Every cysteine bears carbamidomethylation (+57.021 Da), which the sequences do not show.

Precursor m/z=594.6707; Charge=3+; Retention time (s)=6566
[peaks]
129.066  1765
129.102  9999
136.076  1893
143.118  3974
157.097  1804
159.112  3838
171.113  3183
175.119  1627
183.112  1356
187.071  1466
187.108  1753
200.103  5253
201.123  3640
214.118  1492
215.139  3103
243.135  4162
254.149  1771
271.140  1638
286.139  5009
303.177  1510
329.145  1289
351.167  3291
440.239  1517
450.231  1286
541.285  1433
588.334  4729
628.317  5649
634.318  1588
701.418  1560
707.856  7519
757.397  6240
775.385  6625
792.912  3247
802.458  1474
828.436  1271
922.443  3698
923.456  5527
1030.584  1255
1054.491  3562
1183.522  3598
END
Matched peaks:
588.334: y5
701.418: y6
802.458: y7
157.097: b2
214.118: b3
129.102: a2
Interpretation: GVGIDIPTVQTIAQEIK
Match probability: 90%
Elemental formula: C79H136N20O26
Calculated mass: 1780.9935 Da
Mass error: -1.8 ppm
Intensity explained: 17%
Backbone bonds with an ion: 5 of 16
From protein: Uridylate kinase (pyrH, Q8DSY1)
Protein positions: 23-39
Measured neutral mass: 1780.990 Da
Likely also present: EGLSVLEMFFSTHGAR (3+, m/z 594.29): y1 175.119, b2 187.071, y3 303.177, y4 440.239, y5 541.285, y6 628.317, y7 775.385

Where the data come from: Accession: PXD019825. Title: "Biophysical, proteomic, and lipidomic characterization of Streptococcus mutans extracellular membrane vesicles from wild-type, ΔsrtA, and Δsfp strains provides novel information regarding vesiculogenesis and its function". The material is from Streptococcus mutans serotype C. Conditions of this sample: material: cytoplasmic membrane; medium: Terleckyj defined medium; genotype: srtA deletion. The peptides come from proteins digested with trypsin. The mass spectrometer was Q Exactive HF.